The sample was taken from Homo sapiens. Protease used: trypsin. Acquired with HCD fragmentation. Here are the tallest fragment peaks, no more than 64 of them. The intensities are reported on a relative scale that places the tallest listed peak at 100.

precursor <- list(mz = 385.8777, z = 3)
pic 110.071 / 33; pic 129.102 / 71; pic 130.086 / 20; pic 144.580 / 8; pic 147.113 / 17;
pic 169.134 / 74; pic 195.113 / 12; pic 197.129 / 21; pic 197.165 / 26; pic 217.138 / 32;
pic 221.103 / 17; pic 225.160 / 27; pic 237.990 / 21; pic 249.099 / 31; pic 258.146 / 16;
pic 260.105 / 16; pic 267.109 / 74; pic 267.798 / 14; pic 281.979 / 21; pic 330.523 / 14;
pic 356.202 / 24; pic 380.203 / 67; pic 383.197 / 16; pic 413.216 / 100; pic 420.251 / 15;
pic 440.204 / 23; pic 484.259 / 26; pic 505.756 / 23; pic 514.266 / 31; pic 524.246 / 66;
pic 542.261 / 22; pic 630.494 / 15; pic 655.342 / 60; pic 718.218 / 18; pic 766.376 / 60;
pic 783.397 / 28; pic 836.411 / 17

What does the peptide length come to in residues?
9 residues long.

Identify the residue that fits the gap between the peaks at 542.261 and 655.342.
With a residue mass of 113.084, leucine or isoleucine (L/I) matches the gap of 113.081.

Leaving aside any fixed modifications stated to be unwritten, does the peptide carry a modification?
Yes, report deamidation on Q6.

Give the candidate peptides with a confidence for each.
KLMQLQ(deam)HEK - 0.99

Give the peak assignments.
110.071 is immonium H, 129.102 is y_1-H2O, 130.086 is y_1-NH3, 147.113 is y_1, 225.160 is b_2-NH3, 258.146 is y_2-H2O, 260.105 is internal MQ, 267.109 is internal Q(deam)H, 356.202 is b_3-NH3, 380.203 is prec-NH3+++, 383.197 is y_6-H2O++, 413.216 is y_3, 484.259 is b_4-NH3, 505.756 is y_8-NH3++, 514.266 is y_8++, 524.246 is y_4-H2O, 542.261 is y_4, 655.342 is y_5, 766.376 is y_6-NH3, 783.397 is y_6

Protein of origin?
Coiled-coil domain-containing protein 6 (CCDC6, Q16204), residues 148 to 156.